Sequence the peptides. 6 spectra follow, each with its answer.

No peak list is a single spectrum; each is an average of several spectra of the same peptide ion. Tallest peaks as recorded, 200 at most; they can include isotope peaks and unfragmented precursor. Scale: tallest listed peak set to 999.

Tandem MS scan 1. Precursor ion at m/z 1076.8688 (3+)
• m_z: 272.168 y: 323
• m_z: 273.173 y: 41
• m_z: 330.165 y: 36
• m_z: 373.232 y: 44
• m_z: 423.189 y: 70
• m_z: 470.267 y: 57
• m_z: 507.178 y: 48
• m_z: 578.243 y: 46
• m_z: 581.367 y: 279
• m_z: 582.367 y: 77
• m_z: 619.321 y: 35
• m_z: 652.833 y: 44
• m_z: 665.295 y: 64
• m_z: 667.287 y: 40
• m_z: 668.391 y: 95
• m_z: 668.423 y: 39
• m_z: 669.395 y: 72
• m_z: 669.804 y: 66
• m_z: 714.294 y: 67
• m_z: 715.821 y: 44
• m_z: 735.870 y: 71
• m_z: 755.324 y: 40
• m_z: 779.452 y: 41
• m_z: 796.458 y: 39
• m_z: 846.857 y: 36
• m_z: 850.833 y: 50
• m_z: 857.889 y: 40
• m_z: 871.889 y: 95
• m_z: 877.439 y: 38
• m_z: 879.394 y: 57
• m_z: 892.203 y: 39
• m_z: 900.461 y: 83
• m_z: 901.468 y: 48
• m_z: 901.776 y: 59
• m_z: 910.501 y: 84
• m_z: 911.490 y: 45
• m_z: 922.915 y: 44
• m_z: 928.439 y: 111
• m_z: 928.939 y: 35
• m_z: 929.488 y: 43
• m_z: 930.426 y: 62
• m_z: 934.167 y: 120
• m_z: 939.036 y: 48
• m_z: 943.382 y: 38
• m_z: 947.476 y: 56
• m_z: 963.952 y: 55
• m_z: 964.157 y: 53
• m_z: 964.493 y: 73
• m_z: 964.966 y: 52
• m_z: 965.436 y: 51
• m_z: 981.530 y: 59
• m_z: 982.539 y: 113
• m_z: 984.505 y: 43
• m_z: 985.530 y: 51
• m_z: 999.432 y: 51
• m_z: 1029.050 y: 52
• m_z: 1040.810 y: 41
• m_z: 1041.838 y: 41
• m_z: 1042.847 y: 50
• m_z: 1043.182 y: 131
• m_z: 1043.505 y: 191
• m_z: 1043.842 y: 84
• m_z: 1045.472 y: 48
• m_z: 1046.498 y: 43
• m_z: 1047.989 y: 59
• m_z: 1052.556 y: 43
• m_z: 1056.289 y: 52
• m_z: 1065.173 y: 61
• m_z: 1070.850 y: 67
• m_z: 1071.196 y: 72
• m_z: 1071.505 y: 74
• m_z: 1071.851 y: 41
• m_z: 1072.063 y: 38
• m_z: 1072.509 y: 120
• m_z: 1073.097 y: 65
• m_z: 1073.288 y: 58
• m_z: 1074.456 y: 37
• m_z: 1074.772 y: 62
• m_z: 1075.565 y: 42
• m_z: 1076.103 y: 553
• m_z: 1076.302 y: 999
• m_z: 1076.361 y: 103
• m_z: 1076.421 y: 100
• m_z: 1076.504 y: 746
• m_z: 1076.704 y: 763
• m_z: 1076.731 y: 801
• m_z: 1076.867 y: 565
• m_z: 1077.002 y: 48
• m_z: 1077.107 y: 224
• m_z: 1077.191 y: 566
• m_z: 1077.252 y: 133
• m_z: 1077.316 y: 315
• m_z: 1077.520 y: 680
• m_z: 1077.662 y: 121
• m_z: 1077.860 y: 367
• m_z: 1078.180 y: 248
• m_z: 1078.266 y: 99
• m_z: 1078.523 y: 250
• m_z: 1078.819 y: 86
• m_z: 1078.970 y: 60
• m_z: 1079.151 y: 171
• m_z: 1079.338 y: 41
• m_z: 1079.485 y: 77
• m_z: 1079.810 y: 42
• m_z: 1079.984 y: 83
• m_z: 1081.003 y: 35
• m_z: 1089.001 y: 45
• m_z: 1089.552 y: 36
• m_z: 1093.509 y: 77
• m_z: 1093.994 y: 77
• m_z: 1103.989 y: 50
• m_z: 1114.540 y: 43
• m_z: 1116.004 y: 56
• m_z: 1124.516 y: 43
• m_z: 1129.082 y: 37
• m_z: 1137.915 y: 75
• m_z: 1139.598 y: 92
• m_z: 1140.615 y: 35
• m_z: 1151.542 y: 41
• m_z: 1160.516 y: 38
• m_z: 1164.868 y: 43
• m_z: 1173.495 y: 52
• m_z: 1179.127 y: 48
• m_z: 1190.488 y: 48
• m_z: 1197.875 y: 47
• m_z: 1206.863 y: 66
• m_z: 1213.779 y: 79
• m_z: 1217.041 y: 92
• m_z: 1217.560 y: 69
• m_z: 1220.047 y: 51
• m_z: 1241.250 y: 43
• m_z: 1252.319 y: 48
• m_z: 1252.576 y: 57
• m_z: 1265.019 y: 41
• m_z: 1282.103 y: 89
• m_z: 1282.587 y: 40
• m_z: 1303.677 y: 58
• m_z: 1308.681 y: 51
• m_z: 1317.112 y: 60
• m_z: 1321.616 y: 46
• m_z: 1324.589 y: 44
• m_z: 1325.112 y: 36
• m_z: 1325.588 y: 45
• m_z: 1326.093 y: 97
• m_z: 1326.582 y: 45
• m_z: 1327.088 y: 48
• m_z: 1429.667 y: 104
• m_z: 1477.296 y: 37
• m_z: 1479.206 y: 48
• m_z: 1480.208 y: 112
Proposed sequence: GFSDSHDGAVTVSLGPSGALAYSAANQSPLVPR, highly likely, 90%
Calculated mass: 3227.5847 Da
Assigned peaks: y2 = 272.17; y2 13C = 273.17; b12-H2O^2 = 578.24; y5 = 581.37; y5 13C = 582.37; y6 = 668.39; y6 13C = 669.40; b15^2 = 715.82; b16-H2O^2 = 755.32; y7 = 796.46; b19^2 = 871.89; y8 = 910.50; y8 13C = 911.49; b20^2 = 928.44; b20^2 13C = 928.94; b21^2 = 963.95; y9 = 981.53; b22^2 = 1045.47; y10 = 1052.56; parent-H2O^3 = 1070.85; parent-H2O^3 13C = 1071.20; b11 = 1074.46; parent^3 = 1076.87; parent^3 13C = 1077.19; parent^3 13C2 = 1077.52; parent^3 13C3 = 1077.86; b23^2 = 1089.00; b24^2 = 1124.52; y11 = 1139.60; y11 13C = 1140.62; b12 = 1173.50; b26^2 = 1217.04; b26^2 13C = 1217.56; b28^2 = 1324.59; b28^2 13C = 1325.11; b30^2 = 1429.67; b31^2 = 1479.21

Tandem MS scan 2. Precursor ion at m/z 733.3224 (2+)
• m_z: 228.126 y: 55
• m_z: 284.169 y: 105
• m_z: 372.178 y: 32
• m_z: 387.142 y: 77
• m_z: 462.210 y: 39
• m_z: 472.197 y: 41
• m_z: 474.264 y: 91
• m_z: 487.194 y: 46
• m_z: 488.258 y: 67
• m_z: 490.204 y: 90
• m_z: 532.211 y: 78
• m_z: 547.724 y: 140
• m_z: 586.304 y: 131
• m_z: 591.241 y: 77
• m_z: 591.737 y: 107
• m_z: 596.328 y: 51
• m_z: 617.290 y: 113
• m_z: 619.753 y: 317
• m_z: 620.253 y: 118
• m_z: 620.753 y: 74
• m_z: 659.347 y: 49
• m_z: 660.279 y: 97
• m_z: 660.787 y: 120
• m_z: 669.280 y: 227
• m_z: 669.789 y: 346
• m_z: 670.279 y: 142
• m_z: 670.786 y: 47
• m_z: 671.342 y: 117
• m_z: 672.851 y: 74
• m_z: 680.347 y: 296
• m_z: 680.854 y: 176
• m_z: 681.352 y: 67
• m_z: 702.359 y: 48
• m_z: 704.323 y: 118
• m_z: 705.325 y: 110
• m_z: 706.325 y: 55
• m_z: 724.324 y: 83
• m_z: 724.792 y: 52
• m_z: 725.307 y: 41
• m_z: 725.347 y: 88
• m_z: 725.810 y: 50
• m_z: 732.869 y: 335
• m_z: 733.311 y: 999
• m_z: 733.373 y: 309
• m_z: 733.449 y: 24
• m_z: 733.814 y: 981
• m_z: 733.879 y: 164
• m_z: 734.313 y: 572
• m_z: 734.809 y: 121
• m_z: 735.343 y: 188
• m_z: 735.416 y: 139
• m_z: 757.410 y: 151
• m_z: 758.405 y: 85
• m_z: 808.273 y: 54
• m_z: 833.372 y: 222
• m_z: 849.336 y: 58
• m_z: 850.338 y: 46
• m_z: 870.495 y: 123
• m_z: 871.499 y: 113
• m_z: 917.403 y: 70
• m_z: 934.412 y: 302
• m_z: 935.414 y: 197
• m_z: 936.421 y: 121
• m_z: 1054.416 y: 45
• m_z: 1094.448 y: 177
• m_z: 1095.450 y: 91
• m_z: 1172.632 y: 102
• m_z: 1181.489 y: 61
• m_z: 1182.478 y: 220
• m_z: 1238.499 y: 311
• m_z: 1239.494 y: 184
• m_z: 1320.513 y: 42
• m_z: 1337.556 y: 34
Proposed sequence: GAVGSC[+57.0215]TESEGFHK, almost certain, 99%
Calculated mass: 1464.6303 Da
Assigned peaks: b3 = 228.13; y2 = 284.17; b5 = 372.18; y4 = 488.26; b6 = 532.21; y9^2 = 547.72; y10^2 = 591.24; y10^2 13C = 591.74; y5 = 617.29; y11^2 = 619.75; y11^2 13C = 620.25; y11^2 13C2 = 620.75; b13^2 = 660.28; y12-NH3^2 = 660.79; y12^2 = 669.28; y12^2 13C = 669.79; y6 = 704.32; y6 13C = 705.33; y6 13C2 = 706.33; parent-H2O^2 = 724.32; parent-NH3^2 = 724.79; parent^2 = 733.31; parent^2 13C = 733.81; parent^2 13C2 = 734.31; parent^2 13C3 = 734.81; y7 = 833.37; b9 = 849.34; b9 13C = 850.34; y8-NH3 = 917.40; y8 = 934.41; y8 13C = 935.41; y8 13C2 = 936.42; y9 = 1094.45; y9 13C = 1095.45; y10 = 1181.49; b12 = 1182.48; y11 = 1238.50; y11 13C = 1239.49; y12-NH3 = 1320.51; y12 = 1337.56

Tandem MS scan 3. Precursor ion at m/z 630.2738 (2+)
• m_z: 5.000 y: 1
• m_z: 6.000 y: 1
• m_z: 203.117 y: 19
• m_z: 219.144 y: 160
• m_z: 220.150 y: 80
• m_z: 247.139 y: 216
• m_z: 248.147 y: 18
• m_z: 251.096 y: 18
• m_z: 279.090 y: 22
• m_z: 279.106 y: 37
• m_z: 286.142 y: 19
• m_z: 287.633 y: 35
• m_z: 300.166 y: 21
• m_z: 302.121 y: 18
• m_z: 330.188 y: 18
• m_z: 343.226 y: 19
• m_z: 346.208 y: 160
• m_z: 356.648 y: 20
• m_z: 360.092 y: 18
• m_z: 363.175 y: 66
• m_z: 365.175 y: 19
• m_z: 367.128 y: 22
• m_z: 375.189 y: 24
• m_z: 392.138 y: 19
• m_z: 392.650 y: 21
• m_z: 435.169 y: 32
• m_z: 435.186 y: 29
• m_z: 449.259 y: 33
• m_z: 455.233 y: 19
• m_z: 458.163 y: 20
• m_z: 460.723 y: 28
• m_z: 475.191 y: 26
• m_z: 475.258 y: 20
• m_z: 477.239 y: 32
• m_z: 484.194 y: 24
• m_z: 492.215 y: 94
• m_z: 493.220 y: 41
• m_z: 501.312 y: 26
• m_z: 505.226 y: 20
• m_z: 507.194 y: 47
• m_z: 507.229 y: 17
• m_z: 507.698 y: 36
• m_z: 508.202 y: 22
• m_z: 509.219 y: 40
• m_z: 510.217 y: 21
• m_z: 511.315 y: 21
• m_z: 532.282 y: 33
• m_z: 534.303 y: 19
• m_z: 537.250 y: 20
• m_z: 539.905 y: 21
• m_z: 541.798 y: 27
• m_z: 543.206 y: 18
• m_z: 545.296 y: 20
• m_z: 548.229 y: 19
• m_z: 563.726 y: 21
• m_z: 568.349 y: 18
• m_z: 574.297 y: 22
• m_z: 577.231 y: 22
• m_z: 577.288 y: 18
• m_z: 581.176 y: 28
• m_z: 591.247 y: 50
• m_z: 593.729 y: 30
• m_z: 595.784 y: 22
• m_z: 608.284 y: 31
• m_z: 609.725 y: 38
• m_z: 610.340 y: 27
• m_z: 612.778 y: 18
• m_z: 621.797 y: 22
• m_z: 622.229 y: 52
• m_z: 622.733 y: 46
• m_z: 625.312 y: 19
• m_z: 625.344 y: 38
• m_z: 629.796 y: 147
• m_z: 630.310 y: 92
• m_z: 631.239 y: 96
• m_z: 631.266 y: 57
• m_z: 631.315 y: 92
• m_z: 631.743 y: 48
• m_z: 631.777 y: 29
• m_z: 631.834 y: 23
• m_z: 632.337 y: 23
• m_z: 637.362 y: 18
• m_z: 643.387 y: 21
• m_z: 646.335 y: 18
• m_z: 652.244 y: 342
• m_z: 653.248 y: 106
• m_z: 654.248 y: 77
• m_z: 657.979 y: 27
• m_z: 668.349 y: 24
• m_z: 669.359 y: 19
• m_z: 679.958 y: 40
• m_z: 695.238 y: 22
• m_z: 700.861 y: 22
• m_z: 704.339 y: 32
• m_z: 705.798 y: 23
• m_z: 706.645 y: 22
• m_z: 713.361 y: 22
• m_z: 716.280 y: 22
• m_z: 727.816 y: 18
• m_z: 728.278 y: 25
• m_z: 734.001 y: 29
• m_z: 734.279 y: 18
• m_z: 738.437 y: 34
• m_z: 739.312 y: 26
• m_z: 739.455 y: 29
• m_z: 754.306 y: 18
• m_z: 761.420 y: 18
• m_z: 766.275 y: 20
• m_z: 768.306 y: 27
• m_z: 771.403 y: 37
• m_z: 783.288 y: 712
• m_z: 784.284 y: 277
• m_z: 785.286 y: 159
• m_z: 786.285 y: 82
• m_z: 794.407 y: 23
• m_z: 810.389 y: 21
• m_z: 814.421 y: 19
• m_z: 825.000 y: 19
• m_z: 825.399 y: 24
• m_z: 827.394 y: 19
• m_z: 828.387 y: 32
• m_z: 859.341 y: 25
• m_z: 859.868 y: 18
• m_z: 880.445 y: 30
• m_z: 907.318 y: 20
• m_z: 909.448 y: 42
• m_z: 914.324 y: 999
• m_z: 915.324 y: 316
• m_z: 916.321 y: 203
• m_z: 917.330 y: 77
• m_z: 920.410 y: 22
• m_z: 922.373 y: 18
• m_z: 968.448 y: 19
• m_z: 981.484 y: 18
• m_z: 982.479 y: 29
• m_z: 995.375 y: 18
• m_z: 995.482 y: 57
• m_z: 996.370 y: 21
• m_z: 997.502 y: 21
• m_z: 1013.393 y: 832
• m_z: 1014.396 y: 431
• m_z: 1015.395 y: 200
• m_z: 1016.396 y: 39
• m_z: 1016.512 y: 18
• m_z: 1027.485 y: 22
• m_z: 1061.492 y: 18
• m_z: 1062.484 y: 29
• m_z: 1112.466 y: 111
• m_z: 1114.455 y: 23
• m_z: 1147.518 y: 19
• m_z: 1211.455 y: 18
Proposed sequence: FVVMMC[+57.0215]EGMR, almost certain, 99%
Calculated mass: 1258.5331 Da
Assigned peaks: a2 = 219.14; b2 = 247.14; b2 13C = 248.15; b3 = 346.21; y3 = 363.18; y6^2 = 392.14; y4-NH3 = 475.19; b4 = 477.24; y4 = 492.22; y4 13C = 493.22; y8^2 = 507.19; y8^2 13C = 507.70; y8^2 13C2 = 508.20; y9-NH3^2 = 548.23; b5 = 608.28; y5 = 652.24; y5 13C = 653.25; y5 13C2 = 654.25; y6-NH3 = 766.28; b6 = 768.31; y6 = 783.29; y6 13C = 784.28; y6 13C2 = 785.29; y6 13C3 = 786.29; y7 = 914.32; y7 13C = 915.32; y7 13C2 = 916.32; y7 13C3 = 917.33; y8-H2O = 995.38; y8-NH3 = 996.37; y8 = 1013.39; y8 13C = 1014.40; y8 13C2 = 1015.40; y8 13C3 = 1016.40; y9 = 1112.47

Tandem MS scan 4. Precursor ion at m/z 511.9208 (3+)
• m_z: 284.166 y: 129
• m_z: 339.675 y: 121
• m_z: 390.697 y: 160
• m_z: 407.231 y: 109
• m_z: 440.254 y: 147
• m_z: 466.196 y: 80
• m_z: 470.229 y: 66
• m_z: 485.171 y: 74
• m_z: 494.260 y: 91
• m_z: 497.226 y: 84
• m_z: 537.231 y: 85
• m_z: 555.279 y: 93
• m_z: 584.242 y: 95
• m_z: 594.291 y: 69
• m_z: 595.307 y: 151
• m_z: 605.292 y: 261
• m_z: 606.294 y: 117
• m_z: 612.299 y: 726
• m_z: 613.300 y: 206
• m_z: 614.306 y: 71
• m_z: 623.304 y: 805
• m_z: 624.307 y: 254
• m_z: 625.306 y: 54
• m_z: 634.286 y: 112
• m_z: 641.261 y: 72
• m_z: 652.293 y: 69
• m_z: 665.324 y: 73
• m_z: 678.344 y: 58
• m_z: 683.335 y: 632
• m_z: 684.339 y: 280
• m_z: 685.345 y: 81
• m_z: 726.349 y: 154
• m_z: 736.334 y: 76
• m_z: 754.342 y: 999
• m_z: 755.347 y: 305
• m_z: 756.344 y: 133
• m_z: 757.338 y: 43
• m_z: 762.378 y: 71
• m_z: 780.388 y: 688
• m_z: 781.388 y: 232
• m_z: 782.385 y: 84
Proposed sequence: GIVHSEMPAGDGVHK, almost certain, 99%
Calculated mass: 1532.7406 Da
Assigned peaks: y2 = 284.17; y8^2 = 390.70; b4 = 407.23; y4 = 440.25; HSEM internal = 485.17; b5 = 494.26; PAGDGV internal = 497.23; y5 = 555.28; y6-H2O = 594.29; a6 = 595.31; b6-H2O = 605.29; b6-H2O 13C = 606.29; y6 = 612.30; y6 13C = 613.30; y6 13C2 = 614.31; b6 = 623.30; b6 13C = 624.31; b6 13C2 = 625.31; y7-H2O = 665.32; y7 = 683.34; y7 13C = 684.34; y7 13C2 = 685.35; a7 = 726.35; b7-H2O = 736.33; b7 = 754.34; b7 13C = 755.35; b7 13C2 = 756.34; b7 13C3 = 757.34; y8-H2O = 762.38; y8 = 780.39; y8 13C = 781.39; y8 13C2 = 782.39

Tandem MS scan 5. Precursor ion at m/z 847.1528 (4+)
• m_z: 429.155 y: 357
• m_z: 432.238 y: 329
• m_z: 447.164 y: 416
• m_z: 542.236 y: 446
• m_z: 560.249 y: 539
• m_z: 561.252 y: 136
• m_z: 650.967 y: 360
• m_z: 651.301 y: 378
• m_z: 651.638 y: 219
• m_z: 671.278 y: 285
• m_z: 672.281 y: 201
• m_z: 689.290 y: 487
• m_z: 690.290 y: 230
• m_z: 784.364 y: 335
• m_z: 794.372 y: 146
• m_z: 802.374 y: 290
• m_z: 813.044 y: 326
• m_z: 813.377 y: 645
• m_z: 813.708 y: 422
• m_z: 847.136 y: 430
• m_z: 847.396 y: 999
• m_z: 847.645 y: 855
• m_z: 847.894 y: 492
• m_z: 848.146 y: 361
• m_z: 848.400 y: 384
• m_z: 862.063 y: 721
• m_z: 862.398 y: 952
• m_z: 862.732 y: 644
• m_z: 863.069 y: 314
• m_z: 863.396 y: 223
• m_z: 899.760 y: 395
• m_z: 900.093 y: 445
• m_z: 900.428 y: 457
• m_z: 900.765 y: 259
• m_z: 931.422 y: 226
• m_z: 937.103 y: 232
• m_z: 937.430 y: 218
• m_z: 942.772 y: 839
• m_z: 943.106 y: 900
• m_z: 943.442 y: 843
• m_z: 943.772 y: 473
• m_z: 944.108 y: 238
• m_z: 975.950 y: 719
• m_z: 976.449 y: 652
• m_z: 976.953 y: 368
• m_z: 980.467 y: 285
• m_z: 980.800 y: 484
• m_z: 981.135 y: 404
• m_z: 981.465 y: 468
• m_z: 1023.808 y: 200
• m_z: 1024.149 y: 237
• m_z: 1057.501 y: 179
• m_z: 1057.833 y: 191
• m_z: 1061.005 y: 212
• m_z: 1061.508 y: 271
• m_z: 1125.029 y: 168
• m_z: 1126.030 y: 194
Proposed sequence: ESTEIEIFGMQGIPAHVLAAHYGEEEDPSTK, highly likely, 90%
Calculated mass: 3384.5820 Da
Assigned peaks: b4-H2O = 429.16; y4 = 432.24; b4 = 447.16; b5-H2O = 542.24; b5 = 560.25; b5 13C = 561.25; y18^3 = 650.97; y18^3 13C = 651.30; y18^3 13C2 = 651.64; b6-H2O = 671.28; b6-H2O 13C = 672.28; b6 = 689.29; b6 13C = 690.29; b7-H2O = 784.36; b7 = 802.37; y23^3 = 813.04; y23^3 13C = 813.38; y23^3 13C2 = 813.71; parent^4 = 847.14; parent^4 13C = 847.40; parent^4 13C2 = 847.65; parent^4 13C3 = 847.89; y24^3 = 862.06; y24^3 13C = 862.40; y24^3 13C2 = 862.73; y24^3 13C3 = 863.07; y25^3 = 899.76; y25^3 13C = 900.09; y25^3 13C2 = 900.43; y25^3 13C3 = 900.77; b8-H2O = 931.42; y26^3 = 942.77; y26^3 13C = 943.11; y26^3 13C2 = 943.44; y26^3 13C3 = 943.77; y18^2 = 975.95; y18^2 13C = 976.45; y18^2 13C2 = 976.95; y27^3 = 980.47; y27^3 13C = 980.80; y27^3 13C2 = 981.14; y27^3 13C3 = 981.47; y20^2 = 1061.01; y20^2 13C = 1061.51; y21^2 = 1125.03

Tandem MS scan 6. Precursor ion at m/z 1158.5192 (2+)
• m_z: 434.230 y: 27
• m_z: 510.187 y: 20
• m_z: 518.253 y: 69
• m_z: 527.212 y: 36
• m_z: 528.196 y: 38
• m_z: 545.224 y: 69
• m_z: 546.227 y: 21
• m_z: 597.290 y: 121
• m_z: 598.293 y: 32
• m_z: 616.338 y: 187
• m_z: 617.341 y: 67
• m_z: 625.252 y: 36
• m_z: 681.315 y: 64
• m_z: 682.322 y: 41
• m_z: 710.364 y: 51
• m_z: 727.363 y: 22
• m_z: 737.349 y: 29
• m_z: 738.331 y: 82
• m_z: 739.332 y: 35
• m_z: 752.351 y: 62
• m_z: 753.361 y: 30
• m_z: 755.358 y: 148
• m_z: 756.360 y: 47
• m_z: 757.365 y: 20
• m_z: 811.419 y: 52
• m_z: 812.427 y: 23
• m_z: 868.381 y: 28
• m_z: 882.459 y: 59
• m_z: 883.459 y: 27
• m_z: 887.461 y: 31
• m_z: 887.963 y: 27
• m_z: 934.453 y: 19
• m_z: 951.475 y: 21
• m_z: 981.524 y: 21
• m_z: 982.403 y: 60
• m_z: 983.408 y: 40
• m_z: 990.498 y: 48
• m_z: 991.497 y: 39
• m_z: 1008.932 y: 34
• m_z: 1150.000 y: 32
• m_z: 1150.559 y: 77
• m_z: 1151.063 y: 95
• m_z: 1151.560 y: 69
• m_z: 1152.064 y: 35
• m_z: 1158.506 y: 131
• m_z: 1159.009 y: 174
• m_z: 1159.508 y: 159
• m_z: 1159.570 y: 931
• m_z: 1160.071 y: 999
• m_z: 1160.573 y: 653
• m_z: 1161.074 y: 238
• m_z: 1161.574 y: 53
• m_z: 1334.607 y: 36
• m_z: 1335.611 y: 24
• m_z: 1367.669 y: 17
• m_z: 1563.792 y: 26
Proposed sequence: EAVFAYADDPC[+57.0215]SPNYPLMQK, highly likely, 90%
Calculated mass: 2315.0239 Da
Assigned peaks: b5 = 518.25; y5 = 616.34; y5 13C = 617.34; b6 = 681.32; b6 13C = 682.32; b7 = 752.35; b7 13C = 753.36; b9 = 982.40; b9 13C = 983.41; y8 = 990.50; y8 13C = 991.50; y17^2 = 1008.93; parent-NH3^2 = 1150.00; parent^2 = 1158.51; parent^2 13C = 1159.01; parent^2 13C2 = 1159.51; y11 = 1334.61; y11 13C = 1335.61

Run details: Taxon: Zea mays. Fragmentation: CID.